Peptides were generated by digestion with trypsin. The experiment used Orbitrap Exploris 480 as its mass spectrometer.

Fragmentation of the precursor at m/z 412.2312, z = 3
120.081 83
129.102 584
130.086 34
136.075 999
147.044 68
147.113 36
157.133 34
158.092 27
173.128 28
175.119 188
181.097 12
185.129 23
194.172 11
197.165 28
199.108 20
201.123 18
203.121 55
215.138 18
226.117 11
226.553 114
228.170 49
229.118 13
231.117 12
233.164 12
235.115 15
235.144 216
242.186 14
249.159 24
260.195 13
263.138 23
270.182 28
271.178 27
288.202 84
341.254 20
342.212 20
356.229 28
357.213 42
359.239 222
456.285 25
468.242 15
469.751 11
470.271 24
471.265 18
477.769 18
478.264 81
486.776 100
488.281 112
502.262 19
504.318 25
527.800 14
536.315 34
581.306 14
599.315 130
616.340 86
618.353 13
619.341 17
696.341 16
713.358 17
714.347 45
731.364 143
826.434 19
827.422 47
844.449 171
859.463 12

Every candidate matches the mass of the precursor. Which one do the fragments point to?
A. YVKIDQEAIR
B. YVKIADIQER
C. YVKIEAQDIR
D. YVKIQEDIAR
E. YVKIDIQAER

Final answer: A, YVKIDQEAIR.

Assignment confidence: 99%
Labelled peaks: 136.08 imm(Y), 359.24 y3, 235.14 a2, 175.12 y1, 844.45 y7, 731.36 y6, 599.32 y5-NH3, 488.28 y4, 486.78 y8^2, 616.34 y5, 288.20 y2, 478.26 y8-NH3^2, 228.17 VK internal, 827.42 y7-NH3, 714.35 y6-NH3, 357.21 KID internal, 536.32 y9^2, 157.13 AI-CO internal, 158.09 y1-NH3, 271.18 y2-NH3, 504.32 b4, 470.27 y4-H2O, 185.13 AI internal, 263.14 b2, 341.25 VKI internal, 342.21 y3-NH3, 826.43 y7-H2O, 477.77 y8-H2O^2, 201.12 ID-CO internal, 619.34 b5, 713.36 y6-H2O, 527.80 y9-NH3^2, 242.19 KI internal, 229.12 ID internal